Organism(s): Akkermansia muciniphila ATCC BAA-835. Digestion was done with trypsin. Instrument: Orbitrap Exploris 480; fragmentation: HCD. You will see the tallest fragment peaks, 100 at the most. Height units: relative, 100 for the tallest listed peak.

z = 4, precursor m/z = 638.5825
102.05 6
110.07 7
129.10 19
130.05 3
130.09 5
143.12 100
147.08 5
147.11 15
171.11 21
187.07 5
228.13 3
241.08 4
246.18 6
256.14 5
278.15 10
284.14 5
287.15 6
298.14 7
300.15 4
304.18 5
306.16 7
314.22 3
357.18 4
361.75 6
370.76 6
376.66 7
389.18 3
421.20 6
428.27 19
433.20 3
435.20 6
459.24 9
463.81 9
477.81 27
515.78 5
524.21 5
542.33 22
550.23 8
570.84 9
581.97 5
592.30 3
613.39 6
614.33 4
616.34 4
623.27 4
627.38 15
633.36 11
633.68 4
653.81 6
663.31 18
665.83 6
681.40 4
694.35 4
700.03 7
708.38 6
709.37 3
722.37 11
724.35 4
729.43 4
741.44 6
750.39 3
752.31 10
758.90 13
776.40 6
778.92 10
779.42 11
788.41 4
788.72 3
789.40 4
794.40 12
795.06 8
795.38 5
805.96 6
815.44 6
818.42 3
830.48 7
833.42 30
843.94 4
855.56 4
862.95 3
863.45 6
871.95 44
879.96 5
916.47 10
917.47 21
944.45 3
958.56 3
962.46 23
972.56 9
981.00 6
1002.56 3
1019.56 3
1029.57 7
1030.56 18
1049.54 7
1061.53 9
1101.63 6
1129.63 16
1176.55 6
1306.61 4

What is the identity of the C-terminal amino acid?
That is glutamine (Q).

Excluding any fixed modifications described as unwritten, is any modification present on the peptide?
The answer is no.

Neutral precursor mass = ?
First m/z − 1.00728, then × 4: 2550.301 Da.

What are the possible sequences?
#1 GLPWHCVELTEEQAKTLKVNQQ (very high)

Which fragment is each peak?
{"147.08": "y1", "389.18": "y3", "616.34": "y5", "729.43": "y6", "830.48": "y7", "958.56": "y8", "708.38": "y12(2+)", "758.90": "y13(2+)", "815.44": "y14(2+)", "879.96": "y15(2+)", "981.00": "y17(2+)", "1049.54": "y18(2+)", "700.03": "y18(3+)", "794.40": "y20(3+)", "171.11": "b2", "130.05": "y1-NH3", "750.39": "y13-NH3(2+)", "287.15": "b5-H2O(2+)", "143.12": "a2", "421.20": "internal-PWH", "524.21": "internal-PWHC", "623.27": "internal-PWHCV", "102.05": "imm(E)", "110.07": "imm(H)"}
Likely interfering peptide: RLKTKLDVEGILDEMR, charge 3, m/z 639.36; its peaks: y2 306.16, y3 435.20, y4 550.23, y6 776.40, y7 833.42, y8 962.46, y9 1061.53, y10 1176.55